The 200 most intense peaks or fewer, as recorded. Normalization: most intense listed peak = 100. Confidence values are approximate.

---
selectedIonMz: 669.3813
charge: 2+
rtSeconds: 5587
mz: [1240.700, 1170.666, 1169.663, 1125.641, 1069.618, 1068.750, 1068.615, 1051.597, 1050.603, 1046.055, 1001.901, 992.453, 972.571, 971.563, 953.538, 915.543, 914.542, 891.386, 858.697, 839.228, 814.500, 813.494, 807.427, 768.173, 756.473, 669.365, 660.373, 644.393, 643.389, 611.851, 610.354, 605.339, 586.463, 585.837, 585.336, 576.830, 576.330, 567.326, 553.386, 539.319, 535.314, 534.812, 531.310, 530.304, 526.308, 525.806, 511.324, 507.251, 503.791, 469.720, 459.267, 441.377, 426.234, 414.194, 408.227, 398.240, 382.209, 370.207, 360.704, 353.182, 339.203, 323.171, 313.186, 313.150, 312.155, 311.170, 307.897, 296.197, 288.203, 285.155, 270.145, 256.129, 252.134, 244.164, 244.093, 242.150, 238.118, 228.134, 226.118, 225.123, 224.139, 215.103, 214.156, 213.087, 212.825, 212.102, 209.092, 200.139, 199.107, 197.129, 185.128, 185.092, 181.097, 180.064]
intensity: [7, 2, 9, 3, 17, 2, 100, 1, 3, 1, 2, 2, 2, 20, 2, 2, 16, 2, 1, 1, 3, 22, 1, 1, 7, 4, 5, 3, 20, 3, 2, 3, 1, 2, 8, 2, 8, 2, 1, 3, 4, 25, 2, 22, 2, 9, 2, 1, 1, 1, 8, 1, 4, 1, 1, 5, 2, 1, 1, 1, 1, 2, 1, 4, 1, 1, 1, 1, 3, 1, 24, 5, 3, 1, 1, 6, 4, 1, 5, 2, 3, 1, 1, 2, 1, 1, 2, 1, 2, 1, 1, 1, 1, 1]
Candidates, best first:
* PATPGTGLIAGGAVR, probability 99%
Elemental formula: C58H100N18O18
Calculated mass: 1336.7463 Da
Error: +1.3 ppm
Intensity explained: 81%
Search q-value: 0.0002
Organism: Chlorobaculum tepidum
Neutral mass: 1336.748 Da
Order not shown by the fragments: G11-R15
Labelled peaks: 1068.615 -> y12, 534.812 -> y12++, 270.145 -> b3, 813.494 -> y9, 530.304 -> y6, 971.563 -> y11, 643.389 -> y7, 1069.618 -> y12 13C, 914.542 -> y10, 1169.663 -> y13, 525.806 -> y12-H2O++, 576.330 -> y13-H2O++, 459.267 -> y5, 585.336 -> y13++, 756.473 -> y8, 1240.700 -> y14, 242.150 -> a3, 256.129 -> int(TPG), 660.373 -> precursor-H2O++, 426.234 -> int(PGTGL), 535.314 -> y12++ 13C, 238.118 -> int(TPG-H2O), 313.150 -> int(PGTG), 1050.603 -> y12-H2O, 539.319 -> int(PGTGLI), 252.134 -> b3-H2O, 814.500 -> y9 13C, 644.393 -> y7 13C, 611.851 -> y14-H2O++, 1170.666 -> y13 13C, 531.310 -> y6 13C, 199.107 -> int(TP), 585.837 -> y13++ 13C, 526.308 -> y12-H2O++ 13C, 576.830 -> y13-H2O++ 13C, 972.571 -> y11 13C, 915.543 -> y10 13C, 507.251 -> b6-H2O, 285.155 -> int(GGAV), 228.134 -> int(GAV), 185.128 -> int(IA), 181.097 -> int(TP-H2O)

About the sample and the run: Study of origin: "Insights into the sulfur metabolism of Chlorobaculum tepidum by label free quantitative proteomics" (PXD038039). Origin (species): Chlorobaculum tepidum TLS. Sample conditions: material: whole cell lysate; time: 20 hours post incubation. Cleavage enzyme: trypsin. Fragmentation = HCD.